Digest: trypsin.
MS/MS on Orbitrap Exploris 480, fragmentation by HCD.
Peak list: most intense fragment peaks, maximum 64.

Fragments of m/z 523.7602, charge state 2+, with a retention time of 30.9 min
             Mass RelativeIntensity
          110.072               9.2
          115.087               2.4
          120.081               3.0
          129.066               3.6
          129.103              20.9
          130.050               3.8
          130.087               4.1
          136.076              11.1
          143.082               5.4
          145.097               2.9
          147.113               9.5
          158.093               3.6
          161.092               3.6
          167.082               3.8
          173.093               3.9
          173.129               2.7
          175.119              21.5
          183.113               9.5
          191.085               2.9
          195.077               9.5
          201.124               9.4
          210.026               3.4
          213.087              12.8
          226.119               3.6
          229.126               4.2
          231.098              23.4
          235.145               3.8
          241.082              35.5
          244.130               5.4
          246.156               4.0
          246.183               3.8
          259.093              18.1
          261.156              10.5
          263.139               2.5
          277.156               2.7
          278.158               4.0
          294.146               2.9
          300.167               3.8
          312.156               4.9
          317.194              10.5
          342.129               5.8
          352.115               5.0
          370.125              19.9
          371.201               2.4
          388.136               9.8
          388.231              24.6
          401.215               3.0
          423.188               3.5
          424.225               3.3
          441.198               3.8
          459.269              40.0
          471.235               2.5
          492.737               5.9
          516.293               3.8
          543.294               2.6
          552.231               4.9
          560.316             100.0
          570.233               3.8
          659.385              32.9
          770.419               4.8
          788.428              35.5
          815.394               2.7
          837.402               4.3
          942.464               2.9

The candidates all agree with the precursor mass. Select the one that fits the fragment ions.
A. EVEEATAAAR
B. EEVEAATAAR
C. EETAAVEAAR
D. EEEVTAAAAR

D; EEEVTAAAAR.

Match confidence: 99%
Marked peaks: y1 (175.119) | y2 (246.156) | y3 (317.194) | y4 (388.231) | y5 (459.269) | y6 (560.316) | y7 (659.385) | y8 (788.428) | b2 (259.093) | b3 (388.136) | y1-NH3 (158.093) | y3-NH3 (300.167) | y4-NH3 (371.201) | y6-NH3 (543.294) | y8-H2O (770.419) | b2-H2O (241.082) | b3-H2O (370.125) | a2 (231.098) | internal-AA-CO (115.087) | internal-AA (143.082) | internal-TA-CO (145.097) | internal-TA (173.093) | internal-VT-CO (173.129) | internal-VT-H2O (183.113) | internal-VT (201.124) | internal-TAA-H2O (226.119) | internal-TAA (244.130)